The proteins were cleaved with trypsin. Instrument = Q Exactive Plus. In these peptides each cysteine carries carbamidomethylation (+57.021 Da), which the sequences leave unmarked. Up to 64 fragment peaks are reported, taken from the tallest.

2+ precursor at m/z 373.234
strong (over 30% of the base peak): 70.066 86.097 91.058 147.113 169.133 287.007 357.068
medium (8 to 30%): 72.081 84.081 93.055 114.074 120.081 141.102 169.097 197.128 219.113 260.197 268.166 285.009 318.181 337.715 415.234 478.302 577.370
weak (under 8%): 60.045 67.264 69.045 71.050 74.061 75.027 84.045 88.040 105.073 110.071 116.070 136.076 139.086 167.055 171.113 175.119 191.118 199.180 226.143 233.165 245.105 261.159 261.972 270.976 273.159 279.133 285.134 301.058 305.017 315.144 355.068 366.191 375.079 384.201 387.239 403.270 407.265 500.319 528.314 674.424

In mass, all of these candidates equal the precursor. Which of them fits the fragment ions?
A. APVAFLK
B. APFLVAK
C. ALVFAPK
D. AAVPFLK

Chosen: A (APVAFLK). Matched b and y ions: 9 for A, 6 for B, 3 for C and 5 for D.

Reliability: 99%
Peak assignments: y1 +K 147.113, y2 +L 260.197, y3 +F 407.265, y4 +A 478.302, y5 +V 577.370, y6 +P 674.424, y6^2 337.715, b2 +AP 169.097, b3 +V 268.166, a2 141.102, internal PV-28 169.133, internal VA 171.113, internal AF-28 191.118, internal PV 197.128, internal AF 219.113, internal FL-28 233.165, internal FL 261.159, internal VAF 318.181, internal PVAF 415.234, internal PVAFL 528.314, Imm-P 70.066, Imm-V 72.081, Imm-K-17 84.081, Imm-L/I 86.097, Imm-F 120.081